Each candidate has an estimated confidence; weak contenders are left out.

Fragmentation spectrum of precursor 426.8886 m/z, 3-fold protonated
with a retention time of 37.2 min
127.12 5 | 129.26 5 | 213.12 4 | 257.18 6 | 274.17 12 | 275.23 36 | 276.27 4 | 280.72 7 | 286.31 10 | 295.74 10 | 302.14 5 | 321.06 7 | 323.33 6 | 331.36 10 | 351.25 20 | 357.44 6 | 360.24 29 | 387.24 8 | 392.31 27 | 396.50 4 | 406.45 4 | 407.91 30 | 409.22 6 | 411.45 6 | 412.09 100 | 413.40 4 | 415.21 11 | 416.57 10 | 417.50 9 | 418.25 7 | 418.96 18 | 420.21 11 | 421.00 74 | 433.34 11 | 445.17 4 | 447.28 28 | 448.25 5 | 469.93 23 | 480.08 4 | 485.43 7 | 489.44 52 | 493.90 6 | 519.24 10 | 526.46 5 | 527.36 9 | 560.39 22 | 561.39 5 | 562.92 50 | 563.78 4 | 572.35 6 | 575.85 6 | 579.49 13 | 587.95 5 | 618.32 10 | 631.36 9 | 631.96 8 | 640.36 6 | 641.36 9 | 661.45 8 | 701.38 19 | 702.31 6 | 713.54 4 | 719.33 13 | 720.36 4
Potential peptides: {"(+57.02)-PFGC(+57.02)VTLGDKK": "medium, 80%"}
Neutral mass: 1277.644 Da
Assignments: [(127.12, "a1"), (257.18, "y2-H2O"), (274.17, "a2"), (275.23, "y2"), (280.72, "y5(2+)"), (302.14, "b2"), (331.36, "y6(2+)"), (351.25, "b6-H2O(2+)"), (360.24, "b6(2+)"), (407.91, "b7-H2O(2+)"), (421.00, "precursor-H2O(3+)"), (447.28, "y4"), (448.25, "y4 isotope"), (489.44, "y9(2+)"), (519.24, "b4"), (560.39, "y5"), (561.39, "y5 isotope"), (562.92, "y10(2+)"), (618.32, "b5"), (661.45, "y6"), (701.38, "b6-H2O"), (702.31, "b6-H2O isotope"), (719.33, "b6"), (720.36, "b6 isotope")]

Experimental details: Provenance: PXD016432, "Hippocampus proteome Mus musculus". Sample: Mus musculus. The proteins had been digested by trypsin. Tandem mass spectra were obtained on Orbitrap Fusion ETD by means of CID fragmentation. Low-resolution MS/MS; allow 0.5 m/z on fragment masses.